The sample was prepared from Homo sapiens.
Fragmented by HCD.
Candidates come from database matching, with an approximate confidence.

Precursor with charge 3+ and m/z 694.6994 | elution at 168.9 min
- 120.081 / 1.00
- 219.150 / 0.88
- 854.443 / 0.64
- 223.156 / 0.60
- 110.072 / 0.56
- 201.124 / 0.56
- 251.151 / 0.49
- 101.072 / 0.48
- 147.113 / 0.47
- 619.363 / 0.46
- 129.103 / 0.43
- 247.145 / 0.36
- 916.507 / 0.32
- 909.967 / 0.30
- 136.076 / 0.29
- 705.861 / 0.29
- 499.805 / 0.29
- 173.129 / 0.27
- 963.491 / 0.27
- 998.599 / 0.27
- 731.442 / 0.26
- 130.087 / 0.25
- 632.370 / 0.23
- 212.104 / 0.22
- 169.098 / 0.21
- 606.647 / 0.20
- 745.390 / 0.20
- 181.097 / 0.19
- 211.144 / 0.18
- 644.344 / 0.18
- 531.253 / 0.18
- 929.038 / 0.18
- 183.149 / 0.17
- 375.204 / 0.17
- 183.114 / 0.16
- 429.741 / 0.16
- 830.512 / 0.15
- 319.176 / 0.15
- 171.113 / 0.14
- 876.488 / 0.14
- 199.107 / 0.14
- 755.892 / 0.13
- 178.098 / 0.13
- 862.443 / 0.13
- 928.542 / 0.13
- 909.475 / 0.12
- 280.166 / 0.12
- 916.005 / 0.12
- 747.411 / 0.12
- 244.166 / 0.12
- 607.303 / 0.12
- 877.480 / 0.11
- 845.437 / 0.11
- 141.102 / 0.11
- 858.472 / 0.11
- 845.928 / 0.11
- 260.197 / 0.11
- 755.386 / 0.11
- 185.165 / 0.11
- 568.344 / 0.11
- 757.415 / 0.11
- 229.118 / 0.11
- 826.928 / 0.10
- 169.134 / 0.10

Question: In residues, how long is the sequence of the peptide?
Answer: Length: 18 residues.

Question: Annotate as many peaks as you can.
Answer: 101.072 imm Q, 120.081 imm F, 129.103 y_1-H2O, 130.087 y_1-NH3, 147.113 y_1, 201.124 y_2-NH3, 219.150 a_2, 244.166 y_4²⁺, 247.145 b_2, 375.204 b_3, 705.861 y_12²⁺, 747.411 y_6, 755.386 y_13²⁺, 755.892 y_13²⁺+i, 845.437 y_15-H2O²⁺, 845.928 y_15-NH3²⁺, 854.443 y_15²⁺, 862.443 y_7, 909.475 y_16-H2O²⁺, 909.967 y_16-NH3²⁺, 963.491 y_8

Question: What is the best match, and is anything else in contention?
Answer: FVQPTVFSNVTDEMRIAK
Match probability: 99%

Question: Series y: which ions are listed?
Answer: y1, y4, y6, y7, y8, y12, y13 and y15.

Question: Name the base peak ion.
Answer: The signal at m/z 120.081 is annotated imm F: the immonium ion of phenylalanine.